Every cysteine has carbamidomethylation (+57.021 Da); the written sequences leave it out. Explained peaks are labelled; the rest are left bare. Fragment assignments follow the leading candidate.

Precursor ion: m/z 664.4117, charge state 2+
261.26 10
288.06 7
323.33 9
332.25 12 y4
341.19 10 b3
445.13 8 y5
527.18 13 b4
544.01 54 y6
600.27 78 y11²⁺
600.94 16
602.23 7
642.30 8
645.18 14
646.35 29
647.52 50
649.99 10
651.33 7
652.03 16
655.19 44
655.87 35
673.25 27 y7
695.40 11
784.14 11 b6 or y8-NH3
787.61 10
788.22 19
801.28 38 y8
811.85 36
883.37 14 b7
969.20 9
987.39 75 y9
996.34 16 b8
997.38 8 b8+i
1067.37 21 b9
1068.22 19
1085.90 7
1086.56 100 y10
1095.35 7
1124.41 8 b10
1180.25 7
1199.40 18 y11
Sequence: KIVWKEVLAGGK
Probability: 0.99
Mods: none
Elemental formula: C63H106N16O15
Calculated monoisotopic mass: 1326.8024 Da
Precursor mass error: +4.9 ppm
Matched intensity: 57%
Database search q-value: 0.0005
Source protein: Isocitrate dehydrogenase [NADP] (C8U37_101225, A0A2T5IRE4)
Position in protein: 55-66
Taxon: Trichococcus patagoniensis

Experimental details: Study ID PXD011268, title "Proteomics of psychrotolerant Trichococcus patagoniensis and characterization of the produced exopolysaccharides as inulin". In terms of species, the sample is from Trichococcus patagoniensis. Sample details: strain: DSM 18806T; material: cells; treatment: growth at 30 °C; extract: French press lysate, in-gel tryptic digest; fraction: gel slice b. Digestion was done with trypsin. Spectra from LTQ Orbitrap, fragmentation method CID. The fragment scans are low resolution (about ±0.5 m/z).